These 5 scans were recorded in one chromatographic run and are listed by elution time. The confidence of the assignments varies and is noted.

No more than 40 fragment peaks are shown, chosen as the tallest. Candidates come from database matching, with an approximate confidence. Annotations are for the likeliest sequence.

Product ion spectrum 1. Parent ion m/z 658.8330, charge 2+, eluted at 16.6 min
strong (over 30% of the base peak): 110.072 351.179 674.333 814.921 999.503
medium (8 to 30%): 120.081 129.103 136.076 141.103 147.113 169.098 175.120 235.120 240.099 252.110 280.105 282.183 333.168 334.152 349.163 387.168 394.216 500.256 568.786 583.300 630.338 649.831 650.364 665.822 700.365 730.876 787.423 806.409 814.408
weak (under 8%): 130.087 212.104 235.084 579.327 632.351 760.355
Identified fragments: nothing assigned
First choice: no peptide assigned

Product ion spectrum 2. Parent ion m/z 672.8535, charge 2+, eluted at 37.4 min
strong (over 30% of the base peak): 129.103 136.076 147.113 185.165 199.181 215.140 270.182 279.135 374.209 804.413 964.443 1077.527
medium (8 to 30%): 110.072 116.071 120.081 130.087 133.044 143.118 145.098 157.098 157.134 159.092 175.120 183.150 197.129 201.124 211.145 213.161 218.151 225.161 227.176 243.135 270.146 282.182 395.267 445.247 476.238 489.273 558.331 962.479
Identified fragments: 147.113 y1 | 243.135 b2 | 129.103 y1-H2O | 130.087 y1-NH3 | 215.140 a2
First choice: EITNEAIQDAIK
Confidence: 35%
Next best: anything else (confidence 65%)
Likely also present: GVLIC(cam)NTLEEAK/2 at m/z 673.85, with 157.098 b2 | 218.151 y2 | 270.182 b3 | 476.238 y4 | 804.413 y7 | 964.443 y8 | 1077.527 y9

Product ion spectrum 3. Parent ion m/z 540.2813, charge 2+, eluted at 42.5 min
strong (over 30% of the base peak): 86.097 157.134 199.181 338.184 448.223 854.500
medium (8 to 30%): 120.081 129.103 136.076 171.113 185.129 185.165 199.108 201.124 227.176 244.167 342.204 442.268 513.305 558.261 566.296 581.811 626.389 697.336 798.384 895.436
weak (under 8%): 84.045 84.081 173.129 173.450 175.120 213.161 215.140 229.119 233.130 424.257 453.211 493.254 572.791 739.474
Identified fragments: 175.120 y1 | 338.184 y2 | 453.211 y3 | 566.296 y4 | 697.336 y5 | 798.384 y6 | 895.436 y7 | 448.223 y7^2+ | 185.129 b2 | 157.134 a2 | 171.113 internal-PT-CO | 199.108 internal-PT | 201.124 internal-LD-CO | 229.119 internal-LD | 558.261 internal-PTMLD | 86.097 imm L/I | 136.076 imm Y
First choice: AIPTMLDYR
Confidence: 99%

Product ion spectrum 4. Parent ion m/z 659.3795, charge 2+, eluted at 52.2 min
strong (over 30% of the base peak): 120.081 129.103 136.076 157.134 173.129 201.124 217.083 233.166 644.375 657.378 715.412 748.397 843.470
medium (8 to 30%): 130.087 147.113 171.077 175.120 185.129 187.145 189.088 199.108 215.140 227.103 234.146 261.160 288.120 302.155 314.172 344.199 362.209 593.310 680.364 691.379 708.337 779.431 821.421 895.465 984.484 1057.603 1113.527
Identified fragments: 175.120 y1 | 644.375 y6 | 715.412 y7 | 843.470 y8 | 1057.603 y10 | 261.160 b2 | 362.209 b3 | 344.199 b3-H2O | 233.166 a2 | 120.081 imm F
First choice: LFTLQAPVSVSR
Confidence: 98%

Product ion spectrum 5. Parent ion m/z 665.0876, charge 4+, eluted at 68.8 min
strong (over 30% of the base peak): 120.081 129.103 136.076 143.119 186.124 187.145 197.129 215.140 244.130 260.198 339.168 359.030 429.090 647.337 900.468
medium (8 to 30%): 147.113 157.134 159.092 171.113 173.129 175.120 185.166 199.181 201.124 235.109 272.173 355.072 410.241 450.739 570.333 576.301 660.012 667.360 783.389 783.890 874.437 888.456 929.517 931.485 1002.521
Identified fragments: 147.113 y1 | 260.198 y2 | 900.468 y8 | 450.739 y8^2+ | 129.103 y1-H2O | 931.485 y16-NH3^2+ | 339.168 b3-H2O | 215.140 a2 | 120.081 imm F | 136.076 imm Y
First choice: ELNVYC(cam)EIHPFNKIPELDADIK
Confidence: 60%
Next best: anything else (confidence 40%)

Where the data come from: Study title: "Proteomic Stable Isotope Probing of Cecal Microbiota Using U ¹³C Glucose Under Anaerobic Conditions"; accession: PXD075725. Proteomic stable isotope probing was used to identify active members of mouse cecal microbiota that assimilate carbon from glucose. Cecal microbiota were incubated anaerobically in deoxygenated M9 medium with 100% U-13C glucose, and proteins were analysed by metaproteomics to measure 13C incorporation. Experimental condition: organism: mouse cecal microbiota; treatment: 100% U-13C glucose labelling; medium: deoxygenated M9 medium with 0.3 g/L sodium thioglycolate; setting: anaerobic incubation. The peptides come from proteins digested with trypsin. Which instrument and fragmentation? Orbitrap Fusion Lumos and HCD.